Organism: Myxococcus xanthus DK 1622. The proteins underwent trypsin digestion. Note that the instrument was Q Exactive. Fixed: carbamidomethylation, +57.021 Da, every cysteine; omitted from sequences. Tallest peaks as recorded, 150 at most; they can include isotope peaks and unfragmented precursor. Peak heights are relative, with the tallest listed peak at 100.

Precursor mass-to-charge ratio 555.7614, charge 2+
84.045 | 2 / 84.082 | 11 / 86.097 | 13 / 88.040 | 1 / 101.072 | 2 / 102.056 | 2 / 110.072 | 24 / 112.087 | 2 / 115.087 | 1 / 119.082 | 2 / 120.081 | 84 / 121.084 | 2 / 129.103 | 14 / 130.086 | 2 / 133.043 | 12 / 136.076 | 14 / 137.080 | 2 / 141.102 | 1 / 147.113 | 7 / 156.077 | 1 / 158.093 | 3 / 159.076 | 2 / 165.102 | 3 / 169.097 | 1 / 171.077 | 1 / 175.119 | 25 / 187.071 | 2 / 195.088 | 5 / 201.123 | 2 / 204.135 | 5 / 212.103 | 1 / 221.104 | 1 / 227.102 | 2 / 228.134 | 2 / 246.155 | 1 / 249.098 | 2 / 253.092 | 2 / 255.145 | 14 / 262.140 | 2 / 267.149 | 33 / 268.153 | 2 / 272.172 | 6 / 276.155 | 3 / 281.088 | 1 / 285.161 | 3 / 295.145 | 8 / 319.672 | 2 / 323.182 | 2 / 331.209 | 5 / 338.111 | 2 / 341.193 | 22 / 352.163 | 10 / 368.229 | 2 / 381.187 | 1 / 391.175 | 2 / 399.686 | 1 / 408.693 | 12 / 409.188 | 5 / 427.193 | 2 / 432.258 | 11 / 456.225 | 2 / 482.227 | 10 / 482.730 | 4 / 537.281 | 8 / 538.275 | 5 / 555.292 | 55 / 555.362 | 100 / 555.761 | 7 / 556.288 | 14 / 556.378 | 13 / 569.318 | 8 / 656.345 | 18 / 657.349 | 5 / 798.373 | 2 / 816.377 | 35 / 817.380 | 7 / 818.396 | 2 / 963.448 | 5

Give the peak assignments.
y1 +R at 175.119; y3 +GV at 331.209; y4 +T at 432.258; y5 +H at 569.318; y5²⁺ at 285.161; y6 +S at 656.345; y7 +C at 816.377; y7²⁺ at 408.693; y8 +F at 963.448; y8²⁺ at 482.227; b2 +FF at 295.145; y1-NH3 at 158.093; y5-H2O²⁺ at 276.155; y6-H2O²⁺ at 319.672; y7-H2O at 798.373; y7-H2O²⁺ at 399.686; a2 at 267.149; parent²⁺ at 555.761; internal-TG at 159.076; immonium H at 110.072; immonium R-NH3 at 112.087; immonium F at 120.081; immonium C(cam) at 133.043; immonium F M+1 at 121.084; a2 M+1 at 268.153; y8²⁺ M+1 at 482.730; y6 M+1 at 657.349; y7 M+1 at 817.380

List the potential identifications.
FFCSHTGVR
Probability: 0.99

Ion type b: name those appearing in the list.
b2.